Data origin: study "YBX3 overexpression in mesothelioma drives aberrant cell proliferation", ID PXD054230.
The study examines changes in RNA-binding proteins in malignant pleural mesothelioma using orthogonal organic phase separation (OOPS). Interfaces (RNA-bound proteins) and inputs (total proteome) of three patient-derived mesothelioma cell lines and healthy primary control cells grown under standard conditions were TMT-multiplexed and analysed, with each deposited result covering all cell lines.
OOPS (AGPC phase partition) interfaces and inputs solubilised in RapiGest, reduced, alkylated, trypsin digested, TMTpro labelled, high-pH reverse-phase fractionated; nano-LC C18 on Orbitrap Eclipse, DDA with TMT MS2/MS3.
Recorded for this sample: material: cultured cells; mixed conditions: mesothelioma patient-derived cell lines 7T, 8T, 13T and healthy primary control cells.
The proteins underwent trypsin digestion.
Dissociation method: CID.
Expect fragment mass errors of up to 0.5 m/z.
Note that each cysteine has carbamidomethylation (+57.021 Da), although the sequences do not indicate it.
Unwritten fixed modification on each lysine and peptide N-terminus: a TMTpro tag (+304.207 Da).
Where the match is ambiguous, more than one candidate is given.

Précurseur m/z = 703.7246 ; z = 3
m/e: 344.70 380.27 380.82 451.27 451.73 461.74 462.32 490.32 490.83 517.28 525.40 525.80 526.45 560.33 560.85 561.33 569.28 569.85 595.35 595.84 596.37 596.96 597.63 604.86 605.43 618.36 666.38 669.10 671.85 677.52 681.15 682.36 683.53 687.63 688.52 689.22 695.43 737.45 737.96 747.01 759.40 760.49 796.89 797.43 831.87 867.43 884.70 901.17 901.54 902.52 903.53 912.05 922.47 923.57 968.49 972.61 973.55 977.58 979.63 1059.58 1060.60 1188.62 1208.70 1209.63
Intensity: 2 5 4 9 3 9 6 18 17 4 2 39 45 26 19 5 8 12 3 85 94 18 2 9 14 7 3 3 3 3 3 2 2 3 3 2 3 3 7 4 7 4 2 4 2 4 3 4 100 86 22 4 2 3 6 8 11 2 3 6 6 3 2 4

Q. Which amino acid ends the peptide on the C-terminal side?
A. Arginine (R)

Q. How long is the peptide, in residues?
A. It has 19 residues.

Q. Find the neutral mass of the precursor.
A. 2108.152 Da, which is the difference m/z − 1.00728 multiplied by 3.

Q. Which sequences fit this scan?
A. ALQAAYGASAPSVTSAALR - 0.99

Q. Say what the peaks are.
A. y5 517.28; y6 618.36; y9 901.54; y9++ 451.27; y10 972.61; y11 1059.58; b4 688.52; b5 759.40; b6 922.47; b6++ 461.74; b7 979.63; b7++ 490.32; b8++ 525.80; b9++ 569.28; b10 1208.70; b10++ 604.86; b14++ 796.89; b9-H2O++ 560.33; b10-H2O++ 595.84; b5 M+1 760.49

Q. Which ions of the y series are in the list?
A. y5, y6, y9, y10 and y11.

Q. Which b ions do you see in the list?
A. b4, b5, b6, b7, b8, b9, b10 and b14.

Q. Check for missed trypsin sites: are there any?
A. None.

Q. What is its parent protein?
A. Aflatoxin B1 aldehyde reductase member 2 (AKR7A2, O43488), residues 279 to 297.